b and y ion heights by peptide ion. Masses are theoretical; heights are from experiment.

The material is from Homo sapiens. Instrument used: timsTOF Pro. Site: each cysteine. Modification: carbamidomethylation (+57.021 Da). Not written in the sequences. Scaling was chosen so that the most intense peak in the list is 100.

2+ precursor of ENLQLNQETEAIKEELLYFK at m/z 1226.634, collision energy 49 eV
(244.0928,65) (b2)
(457.2445,14) (y3)
(485.2354,14) (b4)
(598.3195,45) (b5)
(683.4127,100) (y5)
(840.4210,14) (b7)
(941.4979,14) (y7)
(969.4636,77) (b8)
(1069.5928,37) (y8)
(1270.5909,30) (b11)
(1382.7566,32) (y11)

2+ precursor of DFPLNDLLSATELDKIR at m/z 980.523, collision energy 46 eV
(288.2030,44) (y2)
(360.1554,100) (b3)
(416.2980,46) (y3)
(473.2395,84) (b4)
(531.3250,59) (y4)
(587.2824,25) (b5)
(644.4090,43) (y5)
(702.3093,20) (b6)
(773.4516,53) (y6)
(815.3934,29) (b7)
(874.4993,60) (y7)
(928.4775,50) (b8)
(945.5364,61) (y8)
(1015.5095,12) (b9)
(1032.5684,55) (y9)
(1086.5466,42) (b10)
(1145.6525,11) (y10)
(1258.7366,59) (y11)
(1316.6368,24) (b12)
(1373.7634,24) (y12)
(1487.8064,11) (y13)
(1600.8905,22) (y14)

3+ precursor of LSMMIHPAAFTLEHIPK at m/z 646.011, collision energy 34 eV
(244.1656,66) (y2)
(332.1638,20) (b3)
(357.2496,17) (y3)
(419.2451,23) (y7++)
(463.2043,27) (b4)
(494.3085,92) (y4)
(528.2979,31) (y9++)
(550.2750,45) (b10++)
(576.2884,23) (b5)
(600.7988,36) (b11++)
(612.3428,85) (y11++)
(623.3511,33) (y5)
(680.8723,53) (y12++)
(713.3473,9) (b6)
(736.4352,25) (y6)
(737.4142,23) (y13++)
(790.3916,94) (b14++)
(802.9345,21) (y14++)
(868.4548,39) (y15++)
(895.4600,18) (b16++)
(911.9708,100) (y16++)
(984.5513,28) (y8)
(1055.5884,19) (y9)
(1126.6255,27) (y10)
(1200.5905,19) (b11)
(1223.6783,30) (y11)

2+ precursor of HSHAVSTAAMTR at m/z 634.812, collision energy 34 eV
(362.1571,41) (b3)
(407.2071,44) (y3)
(433.1942,70) (b4)
(532.2626,100) (b5)
(619.2947,30) (b6)
(650.3290,67) (y6)
(737.3610,82) (y7)
(836.4294,57) (y8)
(862.4166,40) (b9)
(907.4666,37) (y9)
(1044.5255,63) (y10)
(1094.5048,22) (b11)
(1131.5575,30) (y11)

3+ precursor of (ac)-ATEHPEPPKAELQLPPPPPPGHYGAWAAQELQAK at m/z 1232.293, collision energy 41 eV
(459.2926,100) (y4)
(481.2041,28) (b4)
(707.2995,59) (b6)
(735.8648,54) (b13++)
(840.9332,28) (b15++)
(910.9576,51) (y17++)
(986.5124,37) (b18++)
(1056.5367,33) (y20++)
(1233.6500,49) (y23++)

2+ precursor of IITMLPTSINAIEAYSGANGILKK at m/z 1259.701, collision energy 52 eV
(227.1754,77) (b2)
(328.2231,100) (b3)
(388.2918,75) (y3)
(459.2636,63) (b4)
(558.3973,55) (y5)
(572.3477,82) (b5)
(800.4988,74) (y8)
(857.4801,43) (b8)
(970.5641,17) (b9)
(1050.5942,49) (y10)
(1155.6442,17) (b11)
(1250.6740,34) (y12)
(1661.9221,15) (y16)

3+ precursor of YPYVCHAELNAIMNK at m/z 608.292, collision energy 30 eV
(261.1234,28) (b2)
(261.1557,53) (y2)
(392.1962,74) (y3)
(410.6760,63) (b6++)
(424.1867,38) (b3)
(505.2803,91) (y4)
(510.7158,64) (b8++)
(523.2551,30) (b4)
(567.2579,64) (b9++)
(570.7952,54) (y10++)
(576.3174,56) (y5)
(624.2793,56) (b10++)
(650.8105,63) (y11++)
(659.7979,30) (b11++)
(683.2858,43) (b5)
(690.3604,100) (y6)
(700.3447,85) (y12++)
(716.3399,44) (b12++)
(781.8602,63) (b13++)
(781.8763,93) (y13++)
(803.4444,15) (y7)
(820.3447,61) (b6)
(830.4027,84) (y14++)
(932.4870,13) (y8)
(1003.5241,70) (y9)
(1020.4244,24) (b8)
(1300.6136,11) (y11)

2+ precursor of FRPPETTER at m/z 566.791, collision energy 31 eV
(304.1768,71) (b2)
(401.2296,31) (b3)
(506.2569,33) (y4)
(627.3250,35) (b5)
(635.2995,36) (y5)
(728.3726,25) (b6)
(732.3522,28) (y6)
(829.4050,100) (y7)
(829.4203,44) (b7)
(958.4629,29) (b8)

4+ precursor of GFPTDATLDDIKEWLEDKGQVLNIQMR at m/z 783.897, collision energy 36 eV
(434.2180,100) (y3)
(518.2245,79) (b5)
(547.3021,15) (y4)
(593.8399,62) (y10++)
(651.3533,45) (y11++)
(661.3450,61) (y5)
(715.8746,54) (y12++)
(772.4167,54) (y13++)
(774.4291,30) (y6)
(795.3777,29) (b14++)
(865.4564,26) (y14++)
(873.4975,25) (y7)
(929.9777,54) (y15++)
(994.0251,26) (y16++)
(1058.5775,51) (y9)
(1108.0806,54) (y18++)
(1165.5941,13) (y19++)
(1222.1361,96) (y20++)
(1272.6599,14) (y21++)
(1365.6920,24) (y23++)

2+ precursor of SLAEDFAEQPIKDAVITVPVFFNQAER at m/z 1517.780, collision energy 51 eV
(375.1987,100) (y3)
(516.2300,35) (b5)
(617.3002,13) (y5)
(734.3356,9) (b7)
(911.4370,10) (y7)
(991.4367,11) (b9)
(1010.5054,36) (y8)
(1107.5582,9) (y9)
(1307.6743,42) (y11)
(1519.8268,52) (y13)